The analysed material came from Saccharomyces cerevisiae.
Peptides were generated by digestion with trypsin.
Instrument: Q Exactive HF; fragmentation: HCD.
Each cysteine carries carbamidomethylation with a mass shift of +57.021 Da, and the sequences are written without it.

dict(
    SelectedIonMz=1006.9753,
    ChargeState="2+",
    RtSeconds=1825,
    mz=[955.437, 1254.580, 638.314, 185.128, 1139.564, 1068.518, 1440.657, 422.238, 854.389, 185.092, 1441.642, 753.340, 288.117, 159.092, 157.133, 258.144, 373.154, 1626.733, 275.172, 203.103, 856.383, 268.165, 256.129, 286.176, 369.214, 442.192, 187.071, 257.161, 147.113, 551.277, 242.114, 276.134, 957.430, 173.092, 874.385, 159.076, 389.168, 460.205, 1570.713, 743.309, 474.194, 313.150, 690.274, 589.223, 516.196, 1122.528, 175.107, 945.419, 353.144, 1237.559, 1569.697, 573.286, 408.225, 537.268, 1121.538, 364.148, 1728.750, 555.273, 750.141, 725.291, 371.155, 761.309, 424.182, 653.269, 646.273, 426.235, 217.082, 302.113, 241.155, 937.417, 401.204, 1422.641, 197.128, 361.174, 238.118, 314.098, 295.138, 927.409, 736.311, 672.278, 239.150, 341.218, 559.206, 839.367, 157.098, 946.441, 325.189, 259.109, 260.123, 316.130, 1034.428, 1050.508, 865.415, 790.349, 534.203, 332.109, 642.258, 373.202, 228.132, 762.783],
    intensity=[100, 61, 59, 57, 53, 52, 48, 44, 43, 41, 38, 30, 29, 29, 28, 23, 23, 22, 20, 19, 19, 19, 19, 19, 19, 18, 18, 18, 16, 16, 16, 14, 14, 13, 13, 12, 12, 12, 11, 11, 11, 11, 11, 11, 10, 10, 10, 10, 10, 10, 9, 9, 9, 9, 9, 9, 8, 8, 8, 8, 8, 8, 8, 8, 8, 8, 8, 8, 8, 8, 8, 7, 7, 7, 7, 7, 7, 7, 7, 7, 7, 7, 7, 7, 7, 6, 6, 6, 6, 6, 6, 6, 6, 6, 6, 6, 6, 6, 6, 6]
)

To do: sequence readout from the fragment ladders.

Precursor record: m/z 1006.9753 | charge 2+ | neutral mass 2011.936 Da.

y series, read from the C-terminus, starting from water plus a proton (19.018):
y1 147.113: +128.095 = K
y2 275.172: +128.059 = Q
y3 422.238: +147.066 = F
y4 551.277: +129.039 = E
y5 638.314: +87.037 = S
y6 753.340: +115.026 = D
y7 854.389: +101.049 = T
y8 955.437: +101.048 = T
y9 1068.518: +113.081 = L/I
y10 1139.564: +71.046 = A
y11 1254.580: +115.016 = D
y12 1440.657: +186.077 = W
y13 1569.697: +129.040 = E
y14 1626.733: +57.036 = G
Interval from the last y ion to the full peptide (MH+): 386.21 = a gap, left open

b series, read from the N-terminus, beginning at a proton (1.007):
b2 185.128: +184.121 = possibly A + L/I (order not shown)
b3 286.176: +101.048 = T
b(n) 573.286: +287.110 = possibly T + W (order not shown)
b(n) 874.385: +301.099 = possibly D + W (order not shown)
b(n) 945.419: +71.034 = A

From b 286.176, y 1626.733 and the neutral mass: 101.04 = T

Sequence with mass gaps: <184.121>TTGEWDALTTDSEFQK. Mass does not tell L from I, so L stands for either.

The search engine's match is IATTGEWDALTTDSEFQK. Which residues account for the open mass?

IA weighs 184.121, for the gap of 184.121.
Total: 2011.937 Da calculated, 2011.936 Da from the precursor.

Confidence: firm
Marked peaks: y1 147.113; y2 275.172; y3 422.238; y4 551.277; y5 638.314; y6 753.340; y7 854.389; y8 955.437; y9 1068.518; y10 1139.564; y11 1254.580; y12 1440.657; y13 1569.697; y14 1626.733; b2 185.128; b3 286.176; b6 573.286; b8 874.385; b9 945.419; y2-H2O 257.161; y2-NH3 258.144; y6-NH3 736.311; y8-H2O 937.417; y9-H2O 1050.508; y10-H2O 1121.538; y10-NH3 1122.528; y11-NH3 1237.559; y12-H2O 1422.641; b3-H2O 268.165; b4-H2O 369.214; b5-H2O 426.235; b6-H2O 555.273; b8-H2O 856.383; b9-H2O 927.409; a2 157.133; int(TG) 159.076; int(AT) 173.092; int(TT-CO) 175.107; int(TT-H2O) 185.092; int(GE) 187.071; int(TT) 203.103; int(TD) 217.082; int(TTG-H2O) 242.114; int(TTG) 260.123; int(FQ) 276.134; int(TGE) 288.117; int(WD) 302.113; int(DSE-H2O) 314.098; int(EW) 316.130; int(DSE) 332.109; int(SEF) 364.148; int(TTGE) 389.168; int(DALT) 401.204; int(TGEW) 474.194; imm. W 159.092; y13 iso1 1570.713